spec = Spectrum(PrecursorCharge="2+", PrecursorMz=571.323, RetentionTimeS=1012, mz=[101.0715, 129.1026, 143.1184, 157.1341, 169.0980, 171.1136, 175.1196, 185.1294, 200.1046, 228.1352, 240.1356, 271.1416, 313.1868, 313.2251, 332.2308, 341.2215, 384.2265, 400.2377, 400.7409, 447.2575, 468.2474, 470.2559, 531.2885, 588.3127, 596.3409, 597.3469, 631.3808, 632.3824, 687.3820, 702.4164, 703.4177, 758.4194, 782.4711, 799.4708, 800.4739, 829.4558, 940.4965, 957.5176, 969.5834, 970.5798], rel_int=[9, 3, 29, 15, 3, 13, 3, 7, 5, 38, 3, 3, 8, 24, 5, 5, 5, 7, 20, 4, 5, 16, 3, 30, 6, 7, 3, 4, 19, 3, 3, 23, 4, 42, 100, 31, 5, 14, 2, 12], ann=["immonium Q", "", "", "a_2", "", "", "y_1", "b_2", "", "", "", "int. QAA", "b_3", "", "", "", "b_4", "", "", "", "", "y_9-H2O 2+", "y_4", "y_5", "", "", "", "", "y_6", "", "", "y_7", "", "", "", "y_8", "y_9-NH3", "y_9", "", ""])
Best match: AIQAAVGENIR [99%]
Mods: none | Formula: C48H84N16O16 | Backbone bonds with an ion: 7 of 10 | Organism: Methanococcus maripaludis | Observed mass: 1140.631 Da
Probably co-isolated: AVGIPAAIDKGK (2+, m/z 570.35): b_2 171.1136, b_3 228.1352, y_3 332.2308, b_4 341.2215, y_4 447.2575, y_6 631.3808, y_7 702.4164, y_8 799.4708, y_10 969.5834

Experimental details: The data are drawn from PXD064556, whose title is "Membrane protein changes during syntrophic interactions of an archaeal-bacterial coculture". Species in the dataset: Nitratidesulfovibrio vulgaris str. Hildenborough and Methanococcus maripaludis S2. Conditions of this sample: material: whole cells; medium: CCMA medium, anaerobic, 37 °C; time: stationary phase. The protease here was trypsin. Mass spectrometer: Orbitrap Exploris 480. Fragmentation method: HCD.